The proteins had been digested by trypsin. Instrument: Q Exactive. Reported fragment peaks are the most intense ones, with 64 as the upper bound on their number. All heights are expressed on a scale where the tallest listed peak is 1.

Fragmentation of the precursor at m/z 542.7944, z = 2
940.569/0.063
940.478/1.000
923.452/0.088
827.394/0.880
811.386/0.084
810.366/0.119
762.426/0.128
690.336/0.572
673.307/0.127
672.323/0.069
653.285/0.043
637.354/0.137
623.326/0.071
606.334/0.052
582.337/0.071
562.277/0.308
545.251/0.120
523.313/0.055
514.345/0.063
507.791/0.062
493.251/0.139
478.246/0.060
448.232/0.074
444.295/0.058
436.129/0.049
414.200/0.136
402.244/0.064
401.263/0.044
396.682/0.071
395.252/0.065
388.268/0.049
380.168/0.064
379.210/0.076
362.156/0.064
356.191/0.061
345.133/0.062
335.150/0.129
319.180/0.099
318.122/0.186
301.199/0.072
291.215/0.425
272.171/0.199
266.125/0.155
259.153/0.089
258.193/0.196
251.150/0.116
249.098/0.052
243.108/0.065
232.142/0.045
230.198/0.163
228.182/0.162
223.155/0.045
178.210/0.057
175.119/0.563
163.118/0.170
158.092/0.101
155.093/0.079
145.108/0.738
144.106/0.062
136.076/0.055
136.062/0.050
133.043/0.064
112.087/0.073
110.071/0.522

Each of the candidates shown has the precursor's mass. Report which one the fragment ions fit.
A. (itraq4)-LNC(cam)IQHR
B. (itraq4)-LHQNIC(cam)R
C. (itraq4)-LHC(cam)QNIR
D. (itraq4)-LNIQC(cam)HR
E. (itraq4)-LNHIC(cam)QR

B
Ion types: b and y; matched: 4 for A, 12 for B, 7 for C, 4 for D and 4 for E.

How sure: confident, 99%
Peak assignments: imm H (110.07) | imm R-NH3 (112.09) | imm C(cam) (133.04) | intact tag (145.11) | y1-NH3 (158.09) | y1 (175.12) | a1 (230.20) | int(QN) (243.11) | b1 (258.19) | int(HQ) (266.13) | y2-NH3 (318.12) | b4^2+ (319.18) | y2 (335.15) | int(QNI) (356.19) | int(HQN) (380.17) | b2 (395.25) | y6^2+ (414.20) | y3 (448.23) | int(HQNI) (493.25) | b3 (523.31) | y4-NH3 (545.25) | y4 (562.28) | b4 (637.35) | y5-NH3 (673.31) | y5 (690.34) | y6-NH3 (810.37) | y6 (827.39)